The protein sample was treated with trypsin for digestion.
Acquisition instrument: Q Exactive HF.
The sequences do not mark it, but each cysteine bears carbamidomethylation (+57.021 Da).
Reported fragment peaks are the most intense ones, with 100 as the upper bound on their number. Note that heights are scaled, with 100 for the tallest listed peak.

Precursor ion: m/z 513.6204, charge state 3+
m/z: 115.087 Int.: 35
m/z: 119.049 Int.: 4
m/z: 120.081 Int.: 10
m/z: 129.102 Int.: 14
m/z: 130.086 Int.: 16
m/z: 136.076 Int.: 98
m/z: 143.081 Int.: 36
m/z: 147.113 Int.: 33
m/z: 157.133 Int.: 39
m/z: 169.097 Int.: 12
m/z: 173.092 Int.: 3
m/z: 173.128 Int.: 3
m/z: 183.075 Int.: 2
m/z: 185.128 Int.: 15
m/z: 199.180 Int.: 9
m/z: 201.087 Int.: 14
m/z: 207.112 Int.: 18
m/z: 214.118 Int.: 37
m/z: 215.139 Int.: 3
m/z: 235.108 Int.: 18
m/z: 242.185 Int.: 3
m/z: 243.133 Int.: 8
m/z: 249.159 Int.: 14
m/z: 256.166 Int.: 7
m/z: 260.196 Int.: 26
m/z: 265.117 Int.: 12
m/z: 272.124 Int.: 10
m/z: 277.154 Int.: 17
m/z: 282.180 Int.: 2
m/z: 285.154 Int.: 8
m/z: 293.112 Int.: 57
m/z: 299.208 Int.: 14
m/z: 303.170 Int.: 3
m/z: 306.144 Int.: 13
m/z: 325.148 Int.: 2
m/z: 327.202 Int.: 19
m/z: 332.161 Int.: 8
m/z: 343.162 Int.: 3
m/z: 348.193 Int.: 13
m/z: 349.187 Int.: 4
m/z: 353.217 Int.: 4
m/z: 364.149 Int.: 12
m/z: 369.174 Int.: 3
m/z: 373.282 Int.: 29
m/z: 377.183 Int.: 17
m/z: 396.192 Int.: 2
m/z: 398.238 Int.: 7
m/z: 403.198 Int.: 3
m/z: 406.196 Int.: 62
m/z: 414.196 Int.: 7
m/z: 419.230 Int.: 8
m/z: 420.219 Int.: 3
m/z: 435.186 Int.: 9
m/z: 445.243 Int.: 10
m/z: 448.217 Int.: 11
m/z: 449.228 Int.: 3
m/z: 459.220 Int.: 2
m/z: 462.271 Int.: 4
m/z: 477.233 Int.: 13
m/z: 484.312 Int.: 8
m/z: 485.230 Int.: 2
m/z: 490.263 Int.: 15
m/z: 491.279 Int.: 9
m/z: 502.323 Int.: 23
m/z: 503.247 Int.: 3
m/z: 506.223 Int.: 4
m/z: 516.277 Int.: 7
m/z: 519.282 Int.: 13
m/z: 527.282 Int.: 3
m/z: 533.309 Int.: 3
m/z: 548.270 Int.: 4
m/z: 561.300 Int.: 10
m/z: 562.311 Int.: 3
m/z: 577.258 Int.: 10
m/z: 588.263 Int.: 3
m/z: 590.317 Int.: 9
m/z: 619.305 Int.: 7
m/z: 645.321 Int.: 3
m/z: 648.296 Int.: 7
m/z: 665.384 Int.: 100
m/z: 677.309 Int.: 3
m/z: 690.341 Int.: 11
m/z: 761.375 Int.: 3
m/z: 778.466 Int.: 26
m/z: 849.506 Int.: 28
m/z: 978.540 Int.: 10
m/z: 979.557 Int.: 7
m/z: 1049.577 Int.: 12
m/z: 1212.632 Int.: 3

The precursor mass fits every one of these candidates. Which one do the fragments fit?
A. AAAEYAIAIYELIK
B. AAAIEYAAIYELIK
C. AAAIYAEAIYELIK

Answer: C
Matches (b and y ions) = 14 for A, 14 for B and 17 for C.

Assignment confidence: firm
Assigned peaks:
a2: 115.087
y1-H2O: 129.102
y1-NH3: 130.086
Y immonium: 136.076
b2: 143.081
y1: 147.113
internal-AI-CO: 157.133
internal-AE-CO: 173.092
internal-AE-H2O: 183.075
internal-AI: 185.128
internal-AE: 201.087
internal-YA-CO: 207.112
b3: 214.118
internal-EL-CO: 215.139
internal-YA: 235.108
y2-H2O: 242.185
internal-EL: 243.133
internal-IY-CO: 249.159
internal-AAI: 256.166
y2: 260.196
internal-YE-CO: 265.117
internal-AEA: 272.124
internal-IY: 277.154
internal-YE: 293.112
a4: 299.208
b4: 327.202
internal-AIY: 348.193
internal-YAE: 364.149
y3: 373.282
internal-IYE: 406.196
internal-AAIY: 419.230
internal-YAEA: 435.186
a5: 462.271
internal-IYAE: 477.233
y4-H2O: 484.312
b5: 490.263
y4: 502.323
internal-IYEL: 519.282
a6: 533.309
b6: 561.300
y5: 665.384
b7: 690.341
b8: 761.375
y6: 778.466
y7: 849.506
y8: 978.540
y9: 1049.577
y10: 1212.632